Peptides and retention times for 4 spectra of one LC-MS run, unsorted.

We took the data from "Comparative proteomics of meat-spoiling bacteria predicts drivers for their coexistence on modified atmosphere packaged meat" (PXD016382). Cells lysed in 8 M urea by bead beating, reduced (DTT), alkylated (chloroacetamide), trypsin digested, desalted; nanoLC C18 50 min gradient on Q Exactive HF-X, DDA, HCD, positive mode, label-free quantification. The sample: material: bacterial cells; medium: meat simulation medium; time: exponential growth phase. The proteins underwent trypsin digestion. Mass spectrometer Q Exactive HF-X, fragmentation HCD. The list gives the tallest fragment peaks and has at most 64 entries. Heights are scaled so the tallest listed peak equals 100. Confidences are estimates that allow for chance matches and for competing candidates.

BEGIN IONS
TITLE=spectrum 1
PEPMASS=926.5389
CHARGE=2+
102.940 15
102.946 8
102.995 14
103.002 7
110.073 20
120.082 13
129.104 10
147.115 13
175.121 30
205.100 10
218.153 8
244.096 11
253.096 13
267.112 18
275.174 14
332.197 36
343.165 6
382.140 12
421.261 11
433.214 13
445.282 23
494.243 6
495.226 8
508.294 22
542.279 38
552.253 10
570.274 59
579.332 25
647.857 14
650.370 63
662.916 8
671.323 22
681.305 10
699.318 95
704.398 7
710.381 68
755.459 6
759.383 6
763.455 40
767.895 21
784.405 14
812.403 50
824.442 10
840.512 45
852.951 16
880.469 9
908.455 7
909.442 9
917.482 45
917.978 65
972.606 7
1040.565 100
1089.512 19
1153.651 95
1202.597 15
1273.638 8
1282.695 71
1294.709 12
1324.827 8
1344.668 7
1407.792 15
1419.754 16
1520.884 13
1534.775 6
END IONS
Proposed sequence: GDAVANPVRPFVAIIGGAK
Match confidence: high
Other possibilities: n/a
Explained peaks:
- immonium F, 120.082
- y(1)-H2O, 129.104
- y(1), 147.115
- y(2), 218.153
- b(3), 244.096
- y(3), 275.174
- y(4), 332.197
- b(4), 343.165
- y(5), 445.282
- b(13)++, 647.857
- y(13)++, 662.916
- b(14)++, 704.398
- y(15)++, 755.459
- y(17)++, 840.512
- b(9), 880.469
- y(10), 972.606
- b(13), 1294.709
- y(13), 1324.827
- b(14), 1407.792
- b(15), 1520.884
RT: 60.9 min

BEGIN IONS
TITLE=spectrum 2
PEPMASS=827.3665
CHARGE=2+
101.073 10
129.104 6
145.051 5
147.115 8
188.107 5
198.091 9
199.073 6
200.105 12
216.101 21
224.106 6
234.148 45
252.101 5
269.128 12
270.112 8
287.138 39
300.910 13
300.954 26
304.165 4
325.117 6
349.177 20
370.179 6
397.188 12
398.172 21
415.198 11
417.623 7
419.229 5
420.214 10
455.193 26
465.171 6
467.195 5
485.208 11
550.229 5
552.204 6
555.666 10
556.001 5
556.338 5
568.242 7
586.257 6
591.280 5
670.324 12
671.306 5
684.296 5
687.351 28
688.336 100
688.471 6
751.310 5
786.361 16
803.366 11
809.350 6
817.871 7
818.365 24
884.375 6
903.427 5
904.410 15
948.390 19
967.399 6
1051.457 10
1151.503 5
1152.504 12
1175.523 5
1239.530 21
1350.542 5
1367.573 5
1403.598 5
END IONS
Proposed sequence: QSAQSTM[Oxidation]TDPGNAN[Deamidated]SK
Match confidence: high
Other possibilities: n/a
Explained peaks:
- a(1), 101.073
- y(1)-H2O, 129.104
- y(1), 147.115
- a(2), 188.107
- b(2)-H2O, 198.091
- b(2)-NH3, 199.073
- internal AQ, 200.105
- b(2), 216.101
- y(2), 234.148
- b(3)-H2O, 269.128
- b(3)-NH3, 270.112
- b(3), 287.138
- y(3), 349.177
- b(4)-H2O, 397.188
- b(4)-NH3, 398.172
- b(4), 415.198
- y(4), 420.214
- internal PGNAN[Deamidated], 455.193
- internal TM[Oxidation]TD, 465.171
- b(5)-NH3, 485.208
- y(11)-NH3++, 568.242
- b(6)-NH3, 586.257
- y(6), 591.280
- y(7)-H2O, 670.324
- y(7)-NH3, 671.306
- y(13)++, 684.296
- y(7), 688.336
- y(8), 803.366
- precursor-H2O++, 818.365
- y(9), 904.410
- b(9)-H2O, 948.390
- y(10), 1051.457
- y(11), 1152.504
- y(12), 1239.530
RT: 20.9 min

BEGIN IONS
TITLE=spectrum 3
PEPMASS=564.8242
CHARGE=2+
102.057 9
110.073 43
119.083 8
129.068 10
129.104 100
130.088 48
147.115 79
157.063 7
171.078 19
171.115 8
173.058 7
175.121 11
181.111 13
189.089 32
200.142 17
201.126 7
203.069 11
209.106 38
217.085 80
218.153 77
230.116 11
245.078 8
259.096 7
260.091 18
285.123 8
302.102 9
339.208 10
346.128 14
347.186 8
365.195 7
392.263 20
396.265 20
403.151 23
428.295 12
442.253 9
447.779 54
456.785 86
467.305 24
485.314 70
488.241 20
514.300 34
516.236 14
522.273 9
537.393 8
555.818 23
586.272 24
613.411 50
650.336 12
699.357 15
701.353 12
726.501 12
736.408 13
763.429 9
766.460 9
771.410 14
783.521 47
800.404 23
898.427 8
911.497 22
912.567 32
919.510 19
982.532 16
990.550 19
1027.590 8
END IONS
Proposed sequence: TDEGLKGPIAK
Match confidence: high
Other possibilities: n/a
Explained peaks:
- immonium E, 102.057
- y(1)-H2O, 129.104
- y(1)-NH3, 130.088
- y(1), 147.115
- internal GL, 171.115
- a(2), 189.089
- y(2)-H2O, 200.142
- y(2)-NH3, 201.126
- b(2), 217.085
- y(2), 218.153
- internal DE, 245.078
- internal DEG, 302.102
- internal GPIA, 339.208
- b(3), 346.128
- y(8)++, 392.263
- internal LKGP, 396.265
- b(4), 403.151
- y(4), 428.295
- y(9)-H2O++, 447.779
- y(9)++, 456.785
- y(5), 485.314
- a(5), 488.241
- y(10)++, 514.300
- b(5), 516.236
- precursor-H2O++, 555.818
- y(6), 613.411
- b(7), 701.353
- y(7), 726.501
- y(8), 783.521
- b(9), 911.497
- y(9), 912.567
- b(10), 982.532
- y(10), 1027.590
RT: 32.2 min

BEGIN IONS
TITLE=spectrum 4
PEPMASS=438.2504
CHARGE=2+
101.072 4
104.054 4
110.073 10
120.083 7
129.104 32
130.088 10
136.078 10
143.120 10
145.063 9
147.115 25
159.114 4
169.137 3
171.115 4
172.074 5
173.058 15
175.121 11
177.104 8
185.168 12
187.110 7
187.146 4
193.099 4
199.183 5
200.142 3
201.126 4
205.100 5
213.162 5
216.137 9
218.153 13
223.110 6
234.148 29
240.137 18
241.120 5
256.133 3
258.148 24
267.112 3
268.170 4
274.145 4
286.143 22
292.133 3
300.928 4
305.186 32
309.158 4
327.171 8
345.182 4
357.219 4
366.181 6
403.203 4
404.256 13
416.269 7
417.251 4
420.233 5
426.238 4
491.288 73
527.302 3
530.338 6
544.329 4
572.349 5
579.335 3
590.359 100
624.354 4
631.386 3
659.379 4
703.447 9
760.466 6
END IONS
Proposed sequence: N[Deamidated]GIVSVSAK
Match confidence: high
Other possibilities: n/a
Explained peaks:
- y(1)-H2O, 129.104
- y(1)-NH3, 130.088
- internal GI-CO, 143.120
- a(2), 145.063
- y(1), 147.115
- internal VS-CO, 159.114
- internal GI, 171.115
- b(2), 173.058
- internal IV-CO, 185.168
- internal VS, 187.110
- y(2)-H2O, 200.142
- y(2)-NH3, 201.126
- internal IV, 213.162
- y(2), 218.153
- internal SVS-H2O, 256.133
- a(3), 258.148
- internal SVS, 274.145
- b(3), 286.143
- y(3), 305.186
- internal SVSA, 345.182
- internal GIVS, 357.219
- y(4), 404.256
- y(5), 491.288
- y(6)-H2O, 572.349
- y(6), 590.359
- y(7), 703.447
- y(8), 760.466
RT: 36.7 min